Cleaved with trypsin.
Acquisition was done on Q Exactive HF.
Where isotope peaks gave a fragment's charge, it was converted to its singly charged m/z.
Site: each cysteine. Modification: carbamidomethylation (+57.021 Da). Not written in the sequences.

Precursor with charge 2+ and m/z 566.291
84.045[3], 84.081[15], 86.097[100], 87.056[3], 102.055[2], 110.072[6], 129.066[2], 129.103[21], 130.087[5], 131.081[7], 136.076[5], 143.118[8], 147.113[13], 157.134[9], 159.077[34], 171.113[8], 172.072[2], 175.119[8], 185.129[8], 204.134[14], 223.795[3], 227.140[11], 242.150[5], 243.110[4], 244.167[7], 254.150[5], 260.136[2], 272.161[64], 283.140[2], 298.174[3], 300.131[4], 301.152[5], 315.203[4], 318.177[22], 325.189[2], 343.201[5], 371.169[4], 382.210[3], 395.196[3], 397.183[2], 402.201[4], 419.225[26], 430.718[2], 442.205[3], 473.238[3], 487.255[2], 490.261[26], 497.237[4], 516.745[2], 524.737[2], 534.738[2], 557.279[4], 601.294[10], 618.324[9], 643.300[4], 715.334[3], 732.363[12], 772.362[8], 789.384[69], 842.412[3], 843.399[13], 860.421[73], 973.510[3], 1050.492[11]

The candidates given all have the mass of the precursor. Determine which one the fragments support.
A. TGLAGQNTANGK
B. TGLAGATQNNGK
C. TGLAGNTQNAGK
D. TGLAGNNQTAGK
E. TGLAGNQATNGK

Result: E, TGLAGNQATNGK. In terms of matched b and y ions, the counts are 14 for A, 13 for B, 13 for C, 13 for D and 16 for E.

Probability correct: 99%
Peak assignments: 84.05 immonium Q-NH3 | 84.08 immonium K-NH3 | 86.10 immonium L/I | 87.06 immonium N | 129.07 int(AG) | 129.10 y1-H2O | 130.09 y1-NH3 | 131.08 a2 | 143.12 int(GL-CO) | 147.11 y1 | 157.13 int(LA-CO) | 159.08 b2 | 171.11 int(GL) | 172.07 int(GN) | 185.13 int(LA) | 204.13 y2 | 242.15 int(GLA) | 243.11 int(NQ) | 244.17 a3 | 254.15 b3-H2O | 272.16 b3 | 300.13 int(GNQ) | 301.15 y3-NH3 | 315.20 a4 | 318.18 y3 | 325.19 b4-H2O | 343.20 b4 | 371.17 int(AGNQ) | 382.21 b5-H2O | 395.20 y8 2+ | 402.20 y4-NH3 | 419.23 y4 | 430.72 y9 2+ | 473.24 y5-NH3 | 487.26 y10 2+ | 490.26 y5 | 497.24 b6-NH3 | 601.29 y6-NH3 | 618.32 y6 | 715.33 y7-NH3 | 732.36 y7 | 772.36 y8-NH3 | 789.38 y8 | 842.41 y9-H2O | 843.40 y9-NH3 | 860.42 y9 | 973.51 y10